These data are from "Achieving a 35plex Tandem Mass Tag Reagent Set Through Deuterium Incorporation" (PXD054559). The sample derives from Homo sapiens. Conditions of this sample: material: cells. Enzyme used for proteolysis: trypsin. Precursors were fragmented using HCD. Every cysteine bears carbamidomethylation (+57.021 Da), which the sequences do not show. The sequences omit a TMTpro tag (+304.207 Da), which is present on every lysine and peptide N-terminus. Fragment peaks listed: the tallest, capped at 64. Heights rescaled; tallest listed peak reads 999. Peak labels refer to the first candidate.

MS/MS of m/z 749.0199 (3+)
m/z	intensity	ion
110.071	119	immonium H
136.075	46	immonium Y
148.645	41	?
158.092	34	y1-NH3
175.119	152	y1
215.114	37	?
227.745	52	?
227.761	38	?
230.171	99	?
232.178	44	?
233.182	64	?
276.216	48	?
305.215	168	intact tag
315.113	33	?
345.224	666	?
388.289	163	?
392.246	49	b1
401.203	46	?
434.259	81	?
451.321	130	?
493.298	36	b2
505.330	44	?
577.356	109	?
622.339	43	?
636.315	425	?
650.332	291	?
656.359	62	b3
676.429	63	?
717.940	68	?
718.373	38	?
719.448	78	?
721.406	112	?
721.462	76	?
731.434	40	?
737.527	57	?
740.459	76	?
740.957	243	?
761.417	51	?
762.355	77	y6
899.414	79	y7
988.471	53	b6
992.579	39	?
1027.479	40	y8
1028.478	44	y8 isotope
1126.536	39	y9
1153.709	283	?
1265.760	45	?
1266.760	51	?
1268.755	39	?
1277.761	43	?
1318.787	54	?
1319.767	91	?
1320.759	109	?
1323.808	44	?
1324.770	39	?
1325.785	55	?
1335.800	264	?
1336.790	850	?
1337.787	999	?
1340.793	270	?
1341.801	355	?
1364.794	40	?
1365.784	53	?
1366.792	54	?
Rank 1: STYCATMVQHCEALNR [90%]
Modified residues: only the fixed ones
Formula: C86[13C]7H150N26[15N]2O30S3
Bonds covered: 9 of 15
Neutral mass: 2244.038 Da
Order not shown by the fragments: C4-T6, C11-N15